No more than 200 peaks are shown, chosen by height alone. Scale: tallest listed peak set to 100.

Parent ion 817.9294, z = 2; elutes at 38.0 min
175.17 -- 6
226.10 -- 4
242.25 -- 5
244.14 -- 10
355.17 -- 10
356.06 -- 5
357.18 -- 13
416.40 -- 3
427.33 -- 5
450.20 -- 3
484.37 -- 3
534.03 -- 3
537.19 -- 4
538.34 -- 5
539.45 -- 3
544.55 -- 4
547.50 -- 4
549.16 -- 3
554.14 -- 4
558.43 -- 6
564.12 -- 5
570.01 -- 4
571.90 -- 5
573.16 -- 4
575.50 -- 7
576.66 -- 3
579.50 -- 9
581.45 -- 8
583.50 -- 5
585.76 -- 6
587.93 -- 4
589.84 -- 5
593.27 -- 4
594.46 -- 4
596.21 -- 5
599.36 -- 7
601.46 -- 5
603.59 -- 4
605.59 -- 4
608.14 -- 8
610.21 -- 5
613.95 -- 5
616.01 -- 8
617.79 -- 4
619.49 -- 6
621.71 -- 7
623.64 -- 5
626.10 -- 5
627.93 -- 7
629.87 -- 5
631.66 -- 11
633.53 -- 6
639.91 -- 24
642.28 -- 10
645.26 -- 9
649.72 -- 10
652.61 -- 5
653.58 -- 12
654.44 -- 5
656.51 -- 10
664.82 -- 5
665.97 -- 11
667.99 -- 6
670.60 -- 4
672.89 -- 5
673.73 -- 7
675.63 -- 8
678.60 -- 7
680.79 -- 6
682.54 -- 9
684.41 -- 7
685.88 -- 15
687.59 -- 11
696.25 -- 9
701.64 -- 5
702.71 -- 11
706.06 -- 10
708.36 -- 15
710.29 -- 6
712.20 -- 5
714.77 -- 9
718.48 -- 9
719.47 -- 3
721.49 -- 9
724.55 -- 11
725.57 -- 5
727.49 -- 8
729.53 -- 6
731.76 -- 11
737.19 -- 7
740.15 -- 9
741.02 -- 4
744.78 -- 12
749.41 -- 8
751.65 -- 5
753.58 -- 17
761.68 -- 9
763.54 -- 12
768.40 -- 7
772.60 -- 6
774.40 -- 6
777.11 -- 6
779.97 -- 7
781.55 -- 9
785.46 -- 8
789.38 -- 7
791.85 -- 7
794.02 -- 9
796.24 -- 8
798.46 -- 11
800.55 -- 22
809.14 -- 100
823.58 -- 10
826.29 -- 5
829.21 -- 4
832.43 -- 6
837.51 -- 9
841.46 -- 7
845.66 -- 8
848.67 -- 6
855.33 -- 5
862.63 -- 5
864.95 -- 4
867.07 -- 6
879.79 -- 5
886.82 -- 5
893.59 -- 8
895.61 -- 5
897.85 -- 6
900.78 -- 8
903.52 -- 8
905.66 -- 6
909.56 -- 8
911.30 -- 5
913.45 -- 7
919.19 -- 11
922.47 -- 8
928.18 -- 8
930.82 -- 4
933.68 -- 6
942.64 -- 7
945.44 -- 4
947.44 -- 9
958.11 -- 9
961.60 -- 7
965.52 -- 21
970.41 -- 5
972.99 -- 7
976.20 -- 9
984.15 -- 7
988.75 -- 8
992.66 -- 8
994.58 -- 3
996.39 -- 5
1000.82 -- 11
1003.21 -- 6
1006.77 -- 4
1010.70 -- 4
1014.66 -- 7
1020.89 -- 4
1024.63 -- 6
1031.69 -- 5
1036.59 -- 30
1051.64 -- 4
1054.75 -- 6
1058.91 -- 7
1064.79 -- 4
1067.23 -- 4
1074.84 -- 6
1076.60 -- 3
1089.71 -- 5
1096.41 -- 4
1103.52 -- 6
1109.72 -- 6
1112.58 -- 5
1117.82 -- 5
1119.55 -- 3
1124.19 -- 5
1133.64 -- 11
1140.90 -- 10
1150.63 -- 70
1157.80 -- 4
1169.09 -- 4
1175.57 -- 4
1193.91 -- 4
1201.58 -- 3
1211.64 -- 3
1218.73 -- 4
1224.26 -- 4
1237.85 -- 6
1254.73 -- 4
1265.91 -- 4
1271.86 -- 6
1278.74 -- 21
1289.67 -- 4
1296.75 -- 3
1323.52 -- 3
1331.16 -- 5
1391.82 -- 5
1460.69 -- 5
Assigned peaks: 175.17 (y1 +R), 416.40 (y3 +IK), 579.50 (y4 +Y), 708.36 (y5 +E), 837.51 (y6 +E), 965.52 (y7 +Q), 1036.59 (y8 +A), 1150.63 (y9 +N), 1278.74 (y10 +K), 639.91 (y10²⁺), 1391.82 (y11 +L), 753.58 (y12²⁺ +N), 244.14 (b2 +EN), 357.18 (b3 +L), 599.36 (b5 +KN), 798.46 (b7 +AQ), 1460.69 (b12), 1133.64 (y9-NH3), 226.10 (b2-H2O), 909.56 (b8-H2O), 1201.58 (b10-H2O), 809.14 (precursor-H2O²⁺)
Top candidate: ENLKNAQEEYIKR (prob. 0.99)
PTMs: none
Molecular formula: C70H115N21O24
Calculated mass: 1633.8424 Da
Precursor mass error: +1.1 ppm
Explained intensity: 26%
Bond coverage: 11 of 12
From protein: Fructose-bisphosphate aldolase (ALDOA, A0A6J0U140)
Location: 319-331
Precursor neutral mass: 1633.844 Da

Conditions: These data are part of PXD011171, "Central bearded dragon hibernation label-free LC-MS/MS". The biological source of the sample is Pogona vitticeps. Digest: trypsin. Which instrument? Orbitrap Fusion Lumos. The fragment scans are low resolution (about ±0.5 m/z).